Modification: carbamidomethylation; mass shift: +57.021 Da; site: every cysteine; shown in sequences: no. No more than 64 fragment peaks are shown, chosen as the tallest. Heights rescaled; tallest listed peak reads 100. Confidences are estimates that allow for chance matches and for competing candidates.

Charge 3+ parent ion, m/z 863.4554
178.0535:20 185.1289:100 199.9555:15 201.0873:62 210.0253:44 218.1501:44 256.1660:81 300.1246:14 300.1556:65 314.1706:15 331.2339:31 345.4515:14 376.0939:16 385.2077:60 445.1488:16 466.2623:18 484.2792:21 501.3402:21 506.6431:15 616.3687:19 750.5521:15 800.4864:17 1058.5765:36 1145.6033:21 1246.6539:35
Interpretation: ALAEVAQAELM(ox)KATSEEALDAVLAK
Assignment confidence: almost certain
Elemental formula: C111H190N28O40S; Share of listed intensity explained: 79%; Bond coverage: 12 of 24; Taxon: Leishmania tarentolae; Stretches of unproven order: A1-L2, A6-A13, A18-L19, A21-V22, A24-K25
Annotation: y2 218.1501, y3 331.2339, y5 501.3402, y6 616.3687, y8 800.4864, y10 1058.5765, y11 1145.6033, y12 1246.6539, b2 185.1289, b3 256.1660, b4 385.2077, b5 484.2792, b5-H2O 466.2623, internal AE 201.0873, internal AEV 300.1556, internal LAE 314.1706

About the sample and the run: The study's record names Leishmania tarentolae and Trypanosoma cruzi cruzi. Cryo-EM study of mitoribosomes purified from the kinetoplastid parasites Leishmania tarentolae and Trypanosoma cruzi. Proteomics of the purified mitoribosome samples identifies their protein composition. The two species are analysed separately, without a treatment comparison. The digest was prepared with trypsin. The measurements were made on Q Exactive.